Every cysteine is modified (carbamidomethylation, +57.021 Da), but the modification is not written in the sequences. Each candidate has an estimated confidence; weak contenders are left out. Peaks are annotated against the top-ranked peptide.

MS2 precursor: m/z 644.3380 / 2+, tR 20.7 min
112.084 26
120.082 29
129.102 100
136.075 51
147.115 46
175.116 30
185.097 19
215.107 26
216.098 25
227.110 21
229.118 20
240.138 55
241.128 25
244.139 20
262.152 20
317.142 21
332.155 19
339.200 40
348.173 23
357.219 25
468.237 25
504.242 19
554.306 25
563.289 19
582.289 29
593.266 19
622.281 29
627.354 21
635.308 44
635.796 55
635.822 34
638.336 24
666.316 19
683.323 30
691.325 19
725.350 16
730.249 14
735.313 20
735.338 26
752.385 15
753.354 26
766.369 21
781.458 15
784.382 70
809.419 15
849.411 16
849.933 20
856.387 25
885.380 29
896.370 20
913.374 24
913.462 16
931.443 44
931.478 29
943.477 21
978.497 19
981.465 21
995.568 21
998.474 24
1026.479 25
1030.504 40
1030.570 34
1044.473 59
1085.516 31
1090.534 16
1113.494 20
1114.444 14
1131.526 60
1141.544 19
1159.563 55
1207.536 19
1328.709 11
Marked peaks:
147.115  y1
468.237  y4
582.289  y5
683.323  y6
784.382  y7
931.443  y8
1030.504  y9
1159.563  y10
357.219  b3
978.497  b9
1141.544  b10
129.102  y1-H2O
666.316  y6-NH3
766.369  y7-H2O
240.138  b2-H2O
339.200  b3-H2O
635.822  precursor-NH3^2
120.082  imm(F)
136.075  imm(Y)
ID: KEVFTTNTGYK (0.99)
PTMs: none
Precursor mass error: +8.4 ppm
Backbone bonds with an ion: 9 of 10
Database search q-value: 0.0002
From protein: Intraflagellar transport protein 52 homolog (Ift52, Q62559)
Position in protein: 16-26
Protein's organism: Mus musculus
Order not fixed by the main ion series: T8-G9

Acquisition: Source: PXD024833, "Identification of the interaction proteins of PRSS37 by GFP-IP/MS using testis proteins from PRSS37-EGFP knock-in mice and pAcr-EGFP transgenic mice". In terms of species, the sample is from Mus musculus. Recorded for this sample: material: testis; genotype: PRSS37-EGFP knock-in heterozygous; extract: anti-GFP immunoprecipitation. Proteolysis was carried out with trypsin. Data were collected on TripleTOF 5600.